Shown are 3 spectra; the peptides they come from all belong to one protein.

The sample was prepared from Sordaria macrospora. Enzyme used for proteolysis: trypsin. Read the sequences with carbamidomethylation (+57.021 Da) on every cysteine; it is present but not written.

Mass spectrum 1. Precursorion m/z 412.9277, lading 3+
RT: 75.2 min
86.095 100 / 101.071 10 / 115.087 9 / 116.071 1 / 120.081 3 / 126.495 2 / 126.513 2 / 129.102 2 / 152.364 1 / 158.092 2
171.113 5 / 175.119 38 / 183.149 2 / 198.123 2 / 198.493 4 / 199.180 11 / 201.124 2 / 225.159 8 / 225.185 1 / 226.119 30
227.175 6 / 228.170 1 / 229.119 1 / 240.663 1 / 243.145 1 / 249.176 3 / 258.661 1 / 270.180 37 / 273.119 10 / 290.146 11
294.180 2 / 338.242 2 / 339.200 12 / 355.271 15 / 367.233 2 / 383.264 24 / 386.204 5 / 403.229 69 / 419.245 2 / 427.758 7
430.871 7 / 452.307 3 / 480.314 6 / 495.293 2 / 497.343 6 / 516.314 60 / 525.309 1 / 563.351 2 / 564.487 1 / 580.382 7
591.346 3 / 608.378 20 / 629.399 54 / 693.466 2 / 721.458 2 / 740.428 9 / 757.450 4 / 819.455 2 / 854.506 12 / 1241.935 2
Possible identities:
1. IGVLPQLIIDR 99%
Interpreted peaks: 86.095 -> Imm-L/I, 101.071 -> Imm-Q, 158.092 -> y1-17, 171.113 -> b2, 175.119 -> y1, 198.123 -> PQ-28 internal, 199.180 -> LI-28 internal, 201.124 -> ID-28 internal, 226.119 -> PQ internal, 227.175 -> LI internal, 229.119 -> ID internal, 258.661 -> y4^2, 270.180 -> b3, 273.119 -> y2-17, 290.146 -> y2, 339.200 -> LPQ internal, 355.271 -> a4, 367.233 -> GVLP internal, 383.264 -> b4, 386.204 -> y3-17, 403.229 -> y3, 419.245 -> y7-17^2, 427.758 -> y7^2, 480.314 -> b5, 516.314 -> y4, 580.382 -> a6, 591.346 -> b6-17, 608.378 -> b6, 629.399 -> y5, 693.466 -> a7, 721.458 -> b7, 740.428 -> y6-17, 757.450 -> y6, 854.506 -> y7

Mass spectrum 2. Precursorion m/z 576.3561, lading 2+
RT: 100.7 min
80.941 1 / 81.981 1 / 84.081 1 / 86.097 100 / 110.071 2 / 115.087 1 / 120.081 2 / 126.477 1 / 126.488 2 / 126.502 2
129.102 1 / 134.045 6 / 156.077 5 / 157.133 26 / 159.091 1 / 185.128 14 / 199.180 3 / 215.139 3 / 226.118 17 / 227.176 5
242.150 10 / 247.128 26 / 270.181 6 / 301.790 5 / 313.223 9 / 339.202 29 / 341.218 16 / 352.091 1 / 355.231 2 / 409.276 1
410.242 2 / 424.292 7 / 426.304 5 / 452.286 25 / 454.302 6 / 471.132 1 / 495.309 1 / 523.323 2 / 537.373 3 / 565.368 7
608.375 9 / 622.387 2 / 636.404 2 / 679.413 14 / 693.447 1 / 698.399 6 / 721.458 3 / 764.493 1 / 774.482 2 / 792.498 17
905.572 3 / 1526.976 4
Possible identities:
1. AIGVLPQLIID 99%
Interpreted peaks: 86.097 -> Imm-L/I, 134.045 -> y1, 157.133 -> a2, 185.128 -> b2, 199.180 -> LI-28 internal, 226.118 -> PQ internal, 227.176 -> LI internal, 242.150 -> b3, 247.128 -> y2, 270.181 -> IGV internal, 313.223 -> a4, 339.202 -> LPQ internal, 341.218 -> b4, 355.231 -> QLI internal, 426.304 -> a5, 452.286 -> LPQL internal, 454.302 -> b5, 565.368 -> PQLII internal, 679.413 -> b7, 774.482 -> b8-18, 792.498 -> b8, 905.572 -> b9

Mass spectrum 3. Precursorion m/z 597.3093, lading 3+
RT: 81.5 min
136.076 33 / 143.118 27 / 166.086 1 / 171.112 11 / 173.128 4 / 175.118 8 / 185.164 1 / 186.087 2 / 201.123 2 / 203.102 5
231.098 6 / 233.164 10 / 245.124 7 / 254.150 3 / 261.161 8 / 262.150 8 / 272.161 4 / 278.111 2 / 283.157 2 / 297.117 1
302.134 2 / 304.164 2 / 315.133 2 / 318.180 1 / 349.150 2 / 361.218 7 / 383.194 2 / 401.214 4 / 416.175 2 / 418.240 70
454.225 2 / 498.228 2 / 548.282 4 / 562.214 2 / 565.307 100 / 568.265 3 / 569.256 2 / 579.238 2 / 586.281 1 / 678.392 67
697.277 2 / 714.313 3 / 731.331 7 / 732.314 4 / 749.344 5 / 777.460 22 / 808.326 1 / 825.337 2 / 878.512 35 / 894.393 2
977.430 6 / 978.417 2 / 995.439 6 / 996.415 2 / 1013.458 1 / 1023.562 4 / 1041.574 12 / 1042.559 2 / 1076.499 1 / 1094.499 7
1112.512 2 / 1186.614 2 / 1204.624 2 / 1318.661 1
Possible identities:
1. GLTEANYYTVLFGVSR 99%
Interpreted peaks: 136.076 -> Imm-Y, 143.118 -> a2, 171.112 -> b2, 173.128 -> TV-28 internal, 175.118 -> y1, 186.087 -> AN internal, 201.123 -> TV internal, 203.102 -> TE-28 internal, 231.098 -> TE internal, 233.164 -> LF-28 internal, 245.124 -> y2-17, 254.150 -> b3-18, 261.161 -> LF internal, 262.150 -> y2, 272.161 -> b3, 278.111 -> NY internal, 283.157 -> y5^2, 302.134 -> TEA internal, 304.164 -> FGV internal, 318.180 -> LFG internal, 349.150 -> ANY internal, 361.218 -> y3, 383.194 -> b4-18, 401.214 -> y4-17, 416.175 -> TEAN internal, 418.240 -> y4, 454.225 -> b5-18, 548.282 -> y5-17, 565.307 -> y5, 568.265 -> b6-18, 569.256 -> b6-17, 586.281 -> b6, 678.392 -> y6, 731.331 -> b7-18, 732.314 -> b7-17, 749.344 -> b7, 777.460 -> y7, 878.512 -> y8, 894.393 -> b8-18, 995.439 -> b9-18, 1013.458 -> b9, 1023.562 -> y9-18, 1041.574 -> y9, 1186.614 -> y10-18, 1204.624 -> y10

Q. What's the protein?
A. Citrate synthase (SMACR_02401, A0A8S8ZFM5).

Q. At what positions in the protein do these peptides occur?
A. GLTEANYYTVLFGVSR (418-433), AIGVLPQLIID (434-444), IGVLPQLIIDR (435-445).

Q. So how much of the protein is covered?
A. Residue count: 28 covered of 469 total (6%).